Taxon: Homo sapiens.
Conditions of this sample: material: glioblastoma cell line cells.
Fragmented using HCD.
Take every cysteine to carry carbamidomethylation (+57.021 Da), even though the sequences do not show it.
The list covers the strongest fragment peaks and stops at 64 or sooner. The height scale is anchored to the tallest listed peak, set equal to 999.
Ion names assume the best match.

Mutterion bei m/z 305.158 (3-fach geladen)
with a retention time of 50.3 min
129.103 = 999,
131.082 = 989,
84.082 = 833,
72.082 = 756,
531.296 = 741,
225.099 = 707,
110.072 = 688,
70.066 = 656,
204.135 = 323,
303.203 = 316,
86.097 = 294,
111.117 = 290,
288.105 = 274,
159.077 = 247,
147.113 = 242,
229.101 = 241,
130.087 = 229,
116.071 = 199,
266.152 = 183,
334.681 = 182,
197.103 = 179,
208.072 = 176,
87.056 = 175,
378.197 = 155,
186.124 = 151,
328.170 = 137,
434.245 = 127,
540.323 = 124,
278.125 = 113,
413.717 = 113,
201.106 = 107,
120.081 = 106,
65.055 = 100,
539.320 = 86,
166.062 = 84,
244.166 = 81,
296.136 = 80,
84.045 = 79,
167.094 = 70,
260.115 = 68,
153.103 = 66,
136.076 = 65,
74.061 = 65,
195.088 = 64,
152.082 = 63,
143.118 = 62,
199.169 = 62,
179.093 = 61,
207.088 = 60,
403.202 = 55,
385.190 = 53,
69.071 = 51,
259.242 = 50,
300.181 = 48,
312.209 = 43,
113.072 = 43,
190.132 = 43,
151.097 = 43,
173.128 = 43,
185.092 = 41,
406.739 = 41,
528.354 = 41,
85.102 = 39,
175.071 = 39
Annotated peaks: 147.113 [y1 +K]; 74.061 [y1^2]; 204.135 [y2 +G]; 303.203 [y3 +V]; 434.245 [y4 +M]; 531.296 [y5 +P]; 266.152 [y5^2]; 334.681 [y6^2 +H]; 378.197 [y7^2 +S]; 413.717 [y8^2 +A]; 159.077 [b2 +SA]; 129.103 [y1-H2O]; 130.087 [y1-NH3]; 186.124 [y2-H2O]; 131.082 [a2]; 197.103 [SH-CO internal]; 201.106 [PM-CO internal]; 207.088 [SH-H2O internal]; 225.099 [SH internal]; 229.101 [PM internal]; 278.125 [ASH-H2O internal]; 296.136 [ASH internal]; 328.170 [PMV internal]; 385.190 [PMVG internal]; 70.066 [Imm-P]; 72.082 [Imm-V]; 84.082 [Imm-K-NH3]; 110.072 [Imm-H]
Suggested sequence: SASHPMVGK, very strong
Explained intensity: 75%; Backbone bonds with an ion: 8 of 8; Source protein: Partitioning defective 3 homolog (PARD3, Q8TEW0); Position in protein: 223-231; Precursor neutral mass: 912.452 Da; Residues the ladder does not order: none